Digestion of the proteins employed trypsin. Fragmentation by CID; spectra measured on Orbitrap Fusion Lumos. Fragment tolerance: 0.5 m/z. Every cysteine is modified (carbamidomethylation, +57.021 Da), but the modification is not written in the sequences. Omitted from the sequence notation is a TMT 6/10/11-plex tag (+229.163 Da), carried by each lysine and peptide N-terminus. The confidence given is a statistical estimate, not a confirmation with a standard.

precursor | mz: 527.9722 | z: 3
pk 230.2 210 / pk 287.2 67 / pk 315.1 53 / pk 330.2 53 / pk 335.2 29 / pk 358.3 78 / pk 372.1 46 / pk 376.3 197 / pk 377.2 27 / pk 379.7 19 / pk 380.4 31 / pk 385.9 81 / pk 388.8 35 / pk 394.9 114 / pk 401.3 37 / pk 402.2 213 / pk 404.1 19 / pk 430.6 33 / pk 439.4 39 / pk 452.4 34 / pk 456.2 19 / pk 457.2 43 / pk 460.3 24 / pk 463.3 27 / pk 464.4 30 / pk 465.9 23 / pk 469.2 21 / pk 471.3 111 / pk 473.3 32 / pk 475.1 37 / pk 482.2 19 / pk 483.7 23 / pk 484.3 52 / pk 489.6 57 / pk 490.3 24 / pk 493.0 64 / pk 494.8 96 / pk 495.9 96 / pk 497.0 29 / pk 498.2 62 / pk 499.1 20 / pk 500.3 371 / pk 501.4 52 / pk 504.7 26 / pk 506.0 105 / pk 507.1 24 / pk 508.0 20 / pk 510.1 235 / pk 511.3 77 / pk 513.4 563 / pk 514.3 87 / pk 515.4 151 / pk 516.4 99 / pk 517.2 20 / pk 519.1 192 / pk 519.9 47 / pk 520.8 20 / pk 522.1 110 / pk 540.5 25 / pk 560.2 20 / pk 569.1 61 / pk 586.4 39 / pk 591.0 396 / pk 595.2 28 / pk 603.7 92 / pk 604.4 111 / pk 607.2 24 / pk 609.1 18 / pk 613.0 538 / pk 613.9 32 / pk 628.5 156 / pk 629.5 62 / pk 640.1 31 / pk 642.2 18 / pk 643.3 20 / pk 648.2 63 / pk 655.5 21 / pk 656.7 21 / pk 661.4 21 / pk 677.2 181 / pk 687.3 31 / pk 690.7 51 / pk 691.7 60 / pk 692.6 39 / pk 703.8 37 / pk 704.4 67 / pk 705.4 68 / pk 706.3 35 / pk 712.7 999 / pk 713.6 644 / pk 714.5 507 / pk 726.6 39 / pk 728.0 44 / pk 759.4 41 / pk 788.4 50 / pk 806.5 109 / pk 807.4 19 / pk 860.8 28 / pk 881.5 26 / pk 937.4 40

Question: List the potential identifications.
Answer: GDTTTTMLRK
How sure: high
Runners-up: -

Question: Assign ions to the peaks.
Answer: y(1) = 376.3; y(8)²⁺ = 591.0; b(1) = 287.2; b(2) = 402.2; b(4) = 604.4; b(5) = 705.4; b(6) = 806.5; b(7) = 937.4; b(9)²⁺ = 603.7; y(2)-NH3 = 515.4; y(3)-NH3 = 628.5; b(6)-H2O²⁺ = 394.9; precursor-H2O³⁺ = 522.1; y(1)+i = 377.2; y(3)-NH3+i = 629.5; b(5)+i = 706.3; b(6)+i = 807.4

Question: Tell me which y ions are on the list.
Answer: y1 and y8.